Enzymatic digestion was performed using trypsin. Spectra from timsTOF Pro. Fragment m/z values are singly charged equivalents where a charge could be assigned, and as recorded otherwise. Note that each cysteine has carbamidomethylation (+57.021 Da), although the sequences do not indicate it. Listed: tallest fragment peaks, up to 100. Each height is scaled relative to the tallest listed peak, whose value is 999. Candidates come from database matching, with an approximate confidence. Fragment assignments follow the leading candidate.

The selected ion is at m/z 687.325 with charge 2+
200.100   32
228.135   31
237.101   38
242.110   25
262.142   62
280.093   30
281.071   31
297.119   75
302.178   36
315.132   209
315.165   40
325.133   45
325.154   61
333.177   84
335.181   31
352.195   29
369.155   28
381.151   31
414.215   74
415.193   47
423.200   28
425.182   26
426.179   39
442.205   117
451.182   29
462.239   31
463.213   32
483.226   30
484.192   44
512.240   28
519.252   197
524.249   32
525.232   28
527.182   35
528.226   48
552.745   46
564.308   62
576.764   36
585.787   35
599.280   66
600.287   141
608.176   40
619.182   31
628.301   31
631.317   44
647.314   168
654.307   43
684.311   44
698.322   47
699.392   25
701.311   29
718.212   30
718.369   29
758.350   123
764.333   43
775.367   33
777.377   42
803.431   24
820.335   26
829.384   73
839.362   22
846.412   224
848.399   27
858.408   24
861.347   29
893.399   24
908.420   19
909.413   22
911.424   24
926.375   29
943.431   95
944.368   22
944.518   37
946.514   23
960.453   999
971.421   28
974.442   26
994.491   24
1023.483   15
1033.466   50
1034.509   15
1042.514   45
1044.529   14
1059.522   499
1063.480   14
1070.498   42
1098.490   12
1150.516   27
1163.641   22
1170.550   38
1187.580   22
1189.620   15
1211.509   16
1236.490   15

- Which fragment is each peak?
  262.142 → y2
333.177 → y3
519.252 → y4
647.314 → y5
775.367 → y6
846.412 → y7
960.453 → y8
1059.522 → y9
1187.580 → y10
315.132 → b3
599.280 → b6
315.165 → y3-18
758.350 → y6-17
829.384 → y7-17
415.193 → y7-17^2
943.431 → y8-17
1170.550 → y10-17
585.787 → y10-17^2
297.119 → b3-18
228.135 → internal-QV
442.205 → internal-NAQQ

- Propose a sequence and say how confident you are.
  DAQVNAQQWADK, probability 0.99